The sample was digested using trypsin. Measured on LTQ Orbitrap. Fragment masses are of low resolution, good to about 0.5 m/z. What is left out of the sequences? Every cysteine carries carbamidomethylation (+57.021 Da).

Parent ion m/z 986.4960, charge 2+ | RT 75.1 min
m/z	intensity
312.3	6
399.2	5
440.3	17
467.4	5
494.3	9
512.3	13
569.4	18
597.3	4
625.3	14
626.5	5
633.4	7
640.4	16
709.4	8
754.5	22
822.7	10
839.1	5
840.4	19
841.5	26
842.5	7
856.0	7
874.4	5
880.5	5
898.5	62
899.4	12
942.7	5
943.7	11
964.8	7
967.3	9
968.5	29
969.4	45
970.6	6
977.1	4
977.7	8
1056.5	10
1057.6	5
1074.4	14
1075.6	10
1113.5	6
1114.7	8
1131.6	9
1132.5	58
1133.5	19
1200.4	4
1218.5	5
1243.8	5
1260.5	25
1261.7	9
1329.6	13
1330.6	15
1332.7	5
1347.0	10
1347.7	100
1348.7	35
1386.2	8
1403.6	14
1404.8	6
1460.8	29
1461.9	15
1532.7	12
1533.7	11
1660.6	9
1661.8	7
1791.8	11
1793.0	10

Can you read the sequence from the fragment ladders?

The precursor ion at m/z 986.4960 carries charge 2+, so its neutral mass is 1970.977 Da.

y series, C-terminal residue first, counted from water plus a proton (19.018):
y2 312.3: +293.3 = a gap that could be H + R
y3 440.3: +128.0 = K/Q
y4 569.4: +129.1 = E
y5 640.4: +71.0 = A
y6 754.5: +114.1 = N
y7 841.5: +87.0 = S
y8 898.5: +57.0 = G
y10 1132.5: +234.0 = a gap that could be A + Y, or F + S, or H + P, or M(+15.99) + S
y11 1260.5: +128.0 = K/Q
y12 1347.7: +87.2 = S
y13 1460.8: +113.1 = L/I
MH+ minus the last y ion: 511.2 = a stretch of undetermined residues

b ladder as read from the N-terminus, with a proton (1.007) as the base:
b 399.2: +398.2 = a stretch of undetermined residues
b 512.3: +113.1 = L/I
b 625.3: +113.0 = L/I
b 840.4: +215.1 = a gap that could be K/Q + S, or N + T
b 1074.4: +234.0 = a gap that could be A + Y, or F + S, or H + P, or M(+15.99) + S
b 1131.6: +57.2 = G
b 1218.5: +86.9 = S
b 1332.7: +114.2 = N
b 1403.6: +70.9 = A
b 1532.7: +129.1 = E
b 1791.8: +259.1 = a gap that could be C(+57.02) + V, or K/Q + M
Interval from the last b ion to the full peptide (MH+ less H2O): 162.2 = a stretch of undetermined residues

From b 1791.8, y 312.3 and the neutral mass: 131.1 = M

Putting the steps together: [398.2]LLS(K/Q)[234.0]GSNAE(K/Q)M[162.2]. This is not a full sequence. I and L are not distinguished.

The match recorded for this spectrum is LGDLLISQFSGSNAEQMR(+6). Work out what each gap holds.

LGDL weighs 398.217, for the gap of 398.2.
FS weighs 234.100, for the gap of 234.0.
R(+6) weighs 162.121, for the gap of 162.2.
Its calculated mass is 1970.983 Da, and the precursor gives 1970.977.

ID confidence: 0.99
Identified fragments:
312.3,y2
399.2,b4
440.3,y3
494.3,b5-H2O
512.3,b5
569.4,y4
597.3,a6
625.3,b6
626.5,b6 isotope
640.4,y5
754.5,y6
840.4,b8
841.5,y7
842.5,y7 isotope
880.5,y8-H2O
898.5,y8
899.4,y8 isotope
968.5,y9-NH3
977.7,parent-H2O++
1056.5,b10-H2O
1074.4,b10
1075.6,b10 isotope
1113.5,b11-H2O
1114.7,b11-NH3 or y10-H2O
1131.6,b11
1132.5,y10
1133.5,y10 isotope
1218.5,b12
1243.8,y11-NH3
1260.5,y11
1261.7,y11 isotope
1329.6,y12-H2O
1330.6,y12-NH3
1332.7,b13
1347.7,y12
1348.7,y12 isotope
1403.6,b14
1404.8,b14 isotope
1460.8,y13
1461.9,y13 isotope
1532.7,b15
1533.7,b15 isotope
1791.8,b17
1793.0,b17 isotope